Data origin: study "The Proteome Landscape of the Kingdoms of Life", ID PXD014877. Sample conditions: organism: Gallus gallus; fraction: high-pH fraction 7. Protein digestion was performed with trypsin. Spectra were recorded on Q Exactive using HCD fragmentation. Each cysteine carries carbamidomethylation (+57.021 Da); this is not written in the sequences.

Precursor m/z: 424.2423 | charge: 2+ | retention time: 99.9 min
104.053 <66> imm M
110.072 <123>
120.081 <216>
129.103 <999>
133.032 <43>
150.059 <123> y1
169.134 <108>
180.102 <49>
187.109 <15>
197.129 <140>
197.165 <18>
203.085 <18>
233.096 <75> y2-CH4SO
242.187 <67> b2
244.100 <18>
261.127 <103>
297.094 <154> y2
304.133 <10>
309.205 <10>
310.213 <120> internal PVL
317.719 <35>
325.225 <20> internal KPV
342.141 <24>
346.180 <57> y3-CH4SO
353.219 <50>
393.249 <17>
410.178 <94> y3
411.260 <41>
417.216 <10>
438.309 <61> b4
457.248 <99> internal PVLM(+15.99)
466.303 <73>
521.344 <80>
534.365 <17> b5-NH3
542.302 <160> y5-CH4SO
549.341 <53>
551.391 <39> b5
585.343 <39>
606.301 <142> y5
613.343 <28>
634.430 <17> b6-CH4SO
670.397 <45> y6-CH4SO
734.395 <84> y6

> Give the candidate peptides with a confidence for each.
IKPVLM(+15.99)M (prob. 0.98)

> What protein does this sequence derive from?
Elongation factor 2b (eef2b, Q6P3J5, Danio rerio), residues 151 to 157; number of other genes with the same peptide: 9.

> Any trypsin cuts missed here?
There are none.